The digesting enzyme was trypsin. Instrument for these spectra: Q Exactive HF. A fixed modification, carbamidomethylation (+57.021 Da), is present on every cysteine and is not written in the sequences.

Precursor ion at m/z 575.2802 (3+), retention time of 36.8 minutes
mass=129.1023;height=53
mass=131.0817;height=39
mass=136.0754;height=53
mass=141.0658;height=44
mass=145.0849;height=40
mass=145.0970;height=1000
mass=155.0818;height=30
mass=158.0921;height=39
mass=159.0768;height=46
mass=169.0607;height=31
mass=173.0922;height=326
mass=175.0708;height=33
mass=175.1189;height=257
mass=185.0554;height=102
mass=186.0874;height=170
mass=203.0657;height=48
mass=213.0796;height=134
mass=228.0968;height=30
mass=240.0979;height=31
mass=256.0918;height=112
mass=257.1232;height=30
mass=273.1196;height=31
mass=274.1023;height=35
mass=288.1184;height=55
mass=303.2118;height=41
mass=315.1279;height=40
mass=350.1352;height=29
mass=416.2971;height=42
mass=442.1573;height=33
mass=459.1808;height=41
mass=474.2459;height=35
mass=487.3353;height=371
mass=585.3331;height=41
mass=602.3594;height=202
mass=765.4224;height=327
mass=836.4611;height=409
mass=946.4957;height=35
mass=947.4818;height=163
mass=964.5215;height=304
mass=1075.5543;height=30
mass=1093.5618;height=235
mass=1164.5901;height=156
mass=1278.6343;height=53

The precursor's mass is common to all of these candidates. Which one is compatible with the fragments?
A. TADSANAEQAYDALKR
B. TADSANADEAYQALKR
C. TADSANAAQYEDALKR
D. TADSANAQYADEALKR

A, that is, TADSANAEQAYDALKR. Counting the matched b and y ions gives 13 for A, 9 for B, 10 for C and 9 for D.

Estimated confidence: secure
Interpreted peaks:
int. SA-CO	131.0817
imm Y	136.0754
int. SA-H2O	141.0658
a2	145.0970
b2-H2O	155.0818
y1-NH3	158.0921
int. SA	159.0768
b2	173.0922
int. DS-CO	175.0708
y1	175.1189
int. DS-H2O	185.0554
int. AN	186.0874
int. DS	203.0657
int. ADS-H2O	256.0918
int. ANA	257.1232
int. SAN	273.1196
int. ADS	274.1023
b3	288.1184
y2	303.2118
int. NAE	315.1279
int. AYD	350.1352
y3	416.2971
y8-NH3++	474.2459
y4	487.3353
y5-NH3	585.3331
y5	602.3594
y6	765.4224
y7	836.4611
y8-H2O	946.4957
y8-NH3	947.4818
y8	964.5215
y9-H2O	1075.5543
y9	1093.5618
y10	1164.5901
y11	1278.6343